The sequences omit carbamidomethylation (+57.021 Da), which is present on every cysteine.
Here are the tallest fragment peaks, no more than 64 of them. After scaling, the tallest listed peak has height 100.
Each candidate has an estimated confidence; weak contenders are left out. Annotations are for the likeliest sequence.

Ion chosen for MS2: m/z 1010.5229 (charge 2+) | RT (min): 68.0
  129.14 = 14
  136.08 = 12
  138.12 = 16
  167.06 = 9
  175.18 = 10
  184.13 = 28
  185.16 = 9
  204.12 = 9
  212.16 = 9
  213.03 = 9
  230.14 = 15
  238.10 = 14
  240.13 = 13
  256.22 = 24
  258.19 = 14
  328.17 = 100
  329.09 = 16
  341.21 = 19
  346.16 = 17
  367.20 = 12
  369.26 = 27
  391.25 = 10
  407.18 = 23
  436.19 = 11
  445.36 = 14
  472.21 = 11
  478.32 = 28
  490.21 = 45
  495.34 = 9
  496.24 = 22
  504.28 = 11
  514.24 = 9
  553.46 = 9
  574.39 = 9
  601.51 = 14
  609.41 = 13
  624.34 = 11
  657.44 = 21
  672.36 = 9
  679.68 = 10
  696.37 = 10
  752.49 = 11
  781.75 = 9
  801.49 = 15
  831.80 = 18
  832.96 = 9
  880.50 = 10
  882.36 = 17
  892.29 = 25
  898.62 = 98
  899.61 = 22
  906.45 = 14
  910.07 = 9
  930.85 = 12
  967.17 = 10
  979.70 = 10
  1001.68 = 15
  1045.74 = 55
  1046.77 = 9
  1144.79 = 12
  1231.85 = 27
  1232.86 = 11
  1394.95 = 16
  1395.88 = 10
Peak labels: 346.16 is y3 +AKK, 445.36 is y4 +V, 657.44 is y6 +PD, 801.49 is y8 +GS, 898.62 is y9 +P, 1045.74 is y10 +F, 1144.79 is y11 +V, 1231.85 is y12 +S, 1394.95 is y13 +Y, 882.36 is y17++, 258.19 is b2 +QE, 129.14 is y1-H2O, 328.17 is y3-H2O, 880.50 is y9-H2O, 240.13 is b2-H2O, 495.34 is b5-H2O, 496.24 is b5-NH3, 609.41 is b6-NH3, 230.14 is a2, 1001.68 is precursor-H2O++, 136.08 is imm(Y), 899.61 is y9 isotope, 1046.77 is y10 isotope, 1232.86 is y12 isotope, 1395.88 is y13 isotope
Best match: QEPSALYSVFPGSPDVAKK (prob. 99%)
PTMs: none; Chemical formula: C92H142N22O29; Monoisotopic mass: 2019.0313 Da; Mass error: -0.0 ppm; Intensity explained: 51%; Cleavages seen: 10 of 18; Protein match: Ubiquitin 3 binding protein But2 C-terminal domain-containing protein (FOXG_09557, A0A0J9VCM1); Residues: 41-59; Organism: Fusarium oxysporum

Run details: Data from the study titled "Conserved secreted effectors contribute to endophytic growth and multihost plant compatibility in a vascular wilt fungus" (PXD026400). The sample analysed here came from Fusarium oxysporum f. sp. lycopersici 4287. Sample details: strain: 4287; extract: secreted proteins, 3 kDa cutoff concentrate, in-gel trypsin digest. Cleaved with trypsin. Measurements were performed with LTQ Orbitrap Elite as the instrument. Fragments were measured at unit resolution, so match them within 0.5 m/z.